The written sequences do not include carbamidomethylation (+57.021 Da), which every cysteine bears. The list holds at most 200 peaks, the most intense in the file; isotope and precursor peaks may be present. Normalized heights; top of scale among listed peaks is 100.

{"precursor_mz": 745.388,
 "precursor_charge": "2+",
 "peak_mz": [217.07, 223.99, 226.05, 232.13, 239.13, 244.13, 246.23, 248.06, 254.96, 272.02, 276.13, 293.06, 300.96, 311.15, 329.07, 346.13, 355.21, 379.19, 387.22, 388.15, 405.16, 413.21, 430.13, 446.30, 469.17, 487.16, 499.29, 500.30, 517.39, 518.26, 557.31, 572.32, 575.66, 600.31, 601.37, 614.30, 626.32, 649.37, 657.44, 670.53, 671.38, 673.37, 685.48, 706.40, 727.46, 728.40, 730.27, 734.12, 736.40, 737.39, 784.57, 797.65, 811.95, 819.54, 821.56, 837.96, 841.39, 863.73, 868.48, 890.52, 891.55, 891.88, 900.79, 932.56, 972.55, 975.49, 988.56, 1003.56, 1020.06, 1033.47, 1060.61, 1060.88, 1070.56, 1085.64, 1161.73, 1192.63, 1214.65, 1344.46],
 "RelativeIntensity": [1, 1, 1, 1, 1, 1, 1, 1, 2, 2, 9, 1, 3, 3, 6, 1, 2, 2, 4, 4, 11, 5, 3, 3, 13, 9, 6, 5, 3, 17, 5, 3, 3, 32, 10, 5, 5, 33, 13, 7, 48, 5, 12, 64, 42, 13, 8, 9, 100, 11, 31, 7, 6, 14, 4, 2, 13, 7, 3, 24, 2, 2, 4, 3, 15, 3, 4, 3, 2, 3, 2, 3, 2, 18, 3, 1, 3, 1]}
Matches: {"(+43.01)-ADVTGIALGMIETR": "90%"}
Chemical formula: C62H108N18O22S; Monoisotopic mass: 1488.7606 Da; Explained intensity: 68%; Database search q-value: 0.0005; Order not shown by the fragments: A1-V3, T13-R14
Labelled peaks: 276.13 -> y2, 311.15 -> b3-H2O, 329.07 -> b3, 387.22 -> y3-H2O, 405.16 -> y3, 413.21 -> b4-NH3, 430.13 -> b4, 469.17 -> b5-H2O, 487.16 -> b5, 518.26 -> y4, 572.32 -> a6, 600.31 -> b6, 601.37 -> b6 13C, 649.37 -> y5, 671.38 -> b7, 706.40 -> y6, 736.40 -> prec-H2O²⁺, 784.57 -> b8, 819.54 -> y7, 841.39 -> b9, 890.52 -> y8, 891.55 -> y8 13C, 972.55 -> b10, 1003.56 -> y9, 1060.61 -> y10, 1085.64 -> b11, 1161.73 -> y11, 1214.65 -> b12

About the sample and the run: Peptides were generated by digestion with trypsin. Recorded on LTQ Orbitrap Elite. Fragment m/z values are accurate only to about 0.5.